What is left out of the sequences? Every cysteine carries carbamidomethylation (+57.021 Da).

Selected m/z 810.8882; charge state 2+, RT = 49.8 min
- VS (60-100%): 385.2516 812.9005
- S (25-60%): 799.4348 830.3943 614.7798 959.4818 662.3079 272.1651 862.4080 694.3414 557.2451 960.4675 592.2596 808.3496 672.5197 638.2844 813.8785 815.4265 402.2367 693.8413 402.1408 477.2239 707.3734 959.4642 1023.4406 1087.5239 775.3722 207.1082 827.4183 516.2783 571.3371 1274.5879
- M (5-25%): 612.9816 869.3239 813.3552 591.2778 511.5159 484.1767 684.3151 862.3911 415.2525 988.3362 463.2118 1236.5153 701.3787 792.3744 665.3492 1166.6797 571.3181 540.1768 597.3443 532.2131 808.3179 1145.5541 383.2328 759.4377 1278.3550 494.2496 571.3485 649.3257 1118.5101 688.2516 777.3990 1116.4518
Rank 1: AYLEGQCVEWLPR (99%)
Modifications: only the fixed ones
Formula: C73H109N19O21S
Theoretical neutral mass: 1619.7766 Da
Precursor mass error: -9.1 ppm
Observed mass: 1619.762 Da
Order taken from the database: L3-E4, V8-E9, P12-R13
Assigned peaks: y2 = 272.1651, y3 = 385.2516, y4 = 571.3371, y6 = 799.4348, y7 = 959.4818, y8 = 1087.5239, y11++ = 693.8413, y12++ = 775.3722, b4 = 477.2239, b6 = 662.3079, b10 = 1236.5153, a2 = 207.1082, int(YLEG) = 463.2118, y11++ isotope = 694.3414

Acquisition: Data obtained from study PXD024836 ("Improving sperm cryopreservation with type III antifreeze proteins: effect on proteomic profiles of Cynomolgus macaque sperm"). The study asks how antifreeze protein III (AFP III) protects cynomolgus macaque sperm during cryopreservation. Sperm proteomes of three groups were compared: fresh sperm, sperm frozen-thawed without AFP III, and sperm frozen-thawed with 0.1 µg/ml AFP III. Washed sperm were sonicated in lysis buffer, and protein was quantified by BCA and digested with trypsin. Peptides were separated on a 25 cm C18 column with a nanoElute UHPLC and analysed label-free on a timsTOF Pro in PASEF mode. Sample conditions: organism: Macaca fascicularis; material: sperm. The digesting enzyme was trypsin. Data were collected on timsTOF Pro.